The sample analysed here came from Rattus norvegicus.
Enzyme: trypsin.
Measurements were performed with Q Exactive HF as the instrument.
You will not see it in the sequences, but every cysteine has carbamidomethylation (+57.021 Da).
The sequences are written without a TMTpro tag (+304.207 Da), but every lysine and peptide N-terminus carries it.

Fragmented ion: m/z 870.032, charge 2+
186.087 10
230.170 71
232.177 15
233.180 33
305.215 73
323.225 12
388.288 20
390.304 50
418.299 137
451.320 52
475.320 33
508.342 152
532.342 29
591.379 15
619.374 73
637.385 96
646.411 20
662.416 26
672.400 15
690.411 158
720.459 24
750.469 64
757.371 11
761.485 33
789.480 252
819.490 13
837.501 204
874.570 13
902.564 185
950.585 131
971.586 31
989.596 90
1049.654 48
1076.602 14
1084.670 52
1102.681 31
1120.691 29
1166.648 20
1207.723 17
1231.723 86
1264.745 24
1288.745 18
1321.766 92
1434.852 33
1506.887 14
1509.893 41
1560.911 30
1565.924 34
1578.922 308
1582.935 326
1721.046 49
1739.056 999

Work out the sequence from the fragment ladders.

Neutral mass 1738.049 Da (precursor m/z 870.032, 2+).

y series | from C-terminus | start H2O + H+ (19.018):
y1 451.320: +432.302 = K(+304.21)
y2 508.342: +57.022 = G
y3 637.385: +129.043 = E
y4 750.469: +113.084 = L/I
y5 837.501: +87.032 = S
y6 950.585: +113.084 = L/I
y7 1049.654: +99.069 = V
y8 1120.691: +71.037 = A
y9 1207.723: +87.032 = S
y10 1264.745: +57.022 = G
y11 1321.766: +57.021 = G
Subtracting the last y ion from MH+: 417.29 = L/I with the terminal +304.21

The b ladder begins at 1.007 (a proton) and is read from the N-terminus:
b1 418.299: +417.292 = L/I with the terminal +304.21
b2 475.320: +57.021 = G
b3 532.342: +57.022 = G
b4 619.374: +87.032 = S
b5 690.411: +71.037 = A
b6 789.480: +99.069 = V
b7 902.564: +113.084 = L/I
b8 989.596: +87.032 = S
b9 1102.681: +113.085 = L/I
b10 1231.723: +129.042 = E
b11 1288.745: +57.022 = G
Difference between MH+ less water and the last b ion: 432.30 = K(+304.21)

The peptide assignment is LGGSAVISLEGK, for which the calculated mass is 1738.049 Da. The steps do not tell L from I, so the letters chosen there are not shown by the ladders.

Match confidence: 99%
Assignments: {"cleaved tag": 305.215, "a1": 390.304, "b1": 418.299, "y1": 451.320, "b2": 475.320, "y2": 508.342, "b3": 532.342, "a4": 591.379, "b4": 619.374, "y3": 637.385, "a5": 662.416, "b5-H2O": 672.400, "b5": 690.411, "y4": 750.469, "a6": 761.485, "b6": 789.480, "y5-H2O": 819.490, "y5": 837.501, "a7": 874.570, "b7": 902.564, "y6": 950.585, "b8-H2O": 971.586, "b8": 989.596, "y7": 1049.654, "b9-H2O": 1084.670, "b9": 1102.681, "y8": 1120.691, "y9": 1207.723, "b10": 1231.723, "y10": 1264.745, "b11": 1288.745, "y11": 1321.766, "parent": 1739.056}